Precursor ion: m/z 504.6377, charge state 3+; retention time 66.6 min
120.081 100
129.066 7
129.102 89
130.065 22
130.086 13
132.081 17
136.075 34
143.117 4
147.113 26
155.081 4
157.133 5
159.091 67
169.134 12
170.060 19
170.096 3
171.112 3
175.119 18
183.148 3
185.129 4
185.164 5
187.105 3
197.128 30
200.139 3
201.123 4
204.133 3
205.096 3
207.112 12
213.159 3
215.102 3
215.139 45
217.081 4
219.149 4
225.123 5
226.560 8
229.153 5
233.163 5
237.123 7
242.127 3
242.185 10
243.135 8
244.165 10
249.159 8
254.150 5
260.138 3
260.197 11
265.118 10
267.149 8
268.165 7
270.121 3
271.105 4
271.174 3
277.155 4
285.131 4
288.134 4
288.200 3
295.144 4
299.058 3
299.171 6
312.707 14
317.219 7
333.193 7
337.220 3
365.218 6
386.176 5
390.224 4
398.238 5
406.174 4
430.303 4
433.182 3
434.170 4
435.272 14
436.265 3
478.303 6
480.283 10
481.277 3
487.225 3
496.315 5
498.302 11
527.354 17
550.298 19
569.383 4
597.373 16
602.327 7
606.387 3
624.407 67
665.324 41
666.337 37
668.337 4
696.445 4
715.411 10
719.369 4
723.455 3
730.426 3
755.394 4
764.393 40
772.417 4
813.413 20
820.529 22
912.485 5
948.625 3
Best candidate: WTYLKPVPPGIIK [confident, 99%]
Mods: none; Error: +0.1 ppm; Cleavages seen: 8 of 12; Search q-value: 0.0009; Measured neutral mass: 1510.891 Da; Stretches of unproven order: W1-T2, Y3-L4, P6-V7, G10-I11
Labelled peaks: 129.102 y(1)-H2O, 130.086 y(1)-NH3, 136.075 imm(Y), 147.113 y(1), 159.091 imm(W), 242.185 y(2)-H2O, 260.138 a(2), 260.197 y(2), 268.165 internal-PGI, 270.121 b(2)-H2O, 288.134 b(2), 312.707 y(6)^2, 365.218 internal-PPGI, 430.303 y(4), 433.182 b(3)-H2O, 478.303 internal-PPGII, 527.354 y(5), 624.407 y(6), 820.529 y(8), 948.625 y(9)
Likely interfering peptide: EIVDDFIR/2 at m/z 503.76, with 175.119 y(1), 243.135 b(2), 435.272 y(3), 550.298 y(4), 665.324 y(5), 764.393 y(6)

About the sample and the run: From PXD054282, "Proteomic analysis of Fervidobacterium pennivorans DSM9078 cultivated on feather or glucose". Sampled organism(s): Fervidobacterium pennivorans DSM 9078. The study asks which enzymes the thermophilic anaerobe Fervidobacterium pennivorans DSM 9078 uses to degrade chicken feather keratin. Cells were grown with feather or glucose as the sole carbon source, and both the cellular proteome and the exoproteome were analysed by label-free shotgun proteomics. Conditions of this sample: strain: DSM 9078; genome: CP003260. The protease used was trypsin. Spectra from Orbitrap Exploris 480.